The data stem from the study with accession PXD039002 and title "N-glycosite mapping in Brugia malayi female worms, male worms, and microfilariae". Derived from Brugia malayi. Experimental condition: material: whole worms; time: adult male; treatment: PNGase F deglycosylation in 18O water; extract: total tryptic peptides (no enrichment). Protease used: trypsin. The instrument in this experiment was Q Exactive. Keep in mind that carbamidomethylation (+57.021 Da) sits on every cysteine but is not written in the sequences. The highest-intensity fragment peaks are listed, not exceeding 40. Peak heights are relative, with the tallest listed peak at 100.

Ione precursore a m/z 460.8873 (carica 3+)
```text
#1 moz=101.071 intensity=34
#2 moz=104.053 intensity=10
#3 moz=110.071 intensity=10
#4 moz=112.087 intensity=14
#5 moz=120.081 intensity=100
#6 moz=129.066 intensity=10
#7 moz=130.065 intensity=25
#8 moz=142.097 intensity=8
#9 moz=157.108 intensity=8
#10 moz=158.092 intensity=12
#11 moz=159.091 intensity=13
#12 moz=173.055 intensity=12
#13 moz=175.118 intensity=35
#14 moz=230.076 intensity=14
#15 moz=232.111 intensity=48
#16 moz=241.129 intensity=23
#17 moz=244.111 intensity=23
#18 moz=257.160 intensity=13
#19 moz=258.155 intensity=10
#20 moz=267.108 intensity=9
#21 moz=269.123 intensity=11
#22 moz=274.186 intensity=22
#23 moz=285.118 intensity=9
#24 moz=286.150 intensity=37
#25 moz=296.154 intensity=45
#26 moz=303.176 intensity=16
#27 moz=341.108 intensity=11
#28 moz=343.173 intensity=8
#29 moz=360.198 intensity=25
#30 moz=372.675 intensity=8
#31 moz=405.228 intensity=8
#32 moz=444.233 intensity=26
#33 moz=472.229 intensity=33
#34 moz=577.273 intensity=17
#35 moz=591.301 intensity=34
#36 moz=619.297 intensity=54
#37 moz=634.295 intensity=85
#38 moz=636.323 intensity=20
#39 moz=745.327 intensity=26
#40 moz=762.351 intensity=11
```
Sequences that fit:
1. REWFQGDGMVR [99%]
Modifications: none
Chemical formula: C60H89N19O17S
Theoretical neutral mass: 1379.6405 Da
Precursor error: -0.3 ppm
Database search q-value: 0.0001
Observed mass: 1379.640 Da
Order not fixed by the main ion series: R1-E2, D7-G8
Fragment assignments:
101.071: Imm-Q
104.053: Imm-M
112.087: Imm-R-NH3
120.081: Imm-F
157.108: y_1-H2O+
158.092: y_1-NH3+
159.091: Imm-W
173.055: int. GD
175.118: y_1+
230.076: int. GDG
257.160: y_2-NH3+
258.155: a_2+
269.123: b_2-NH3+
274.186: y_2+
286.150: b_2+
372.675: y_7-H2O++
405.228: y_3+
444.233: a_3+
472.229: b_3+
577.273: y_5+
591.301: a_4+
619.297: b_4+
634.295: y_6+
745.327: y_7-NH3+
762.351: y_7+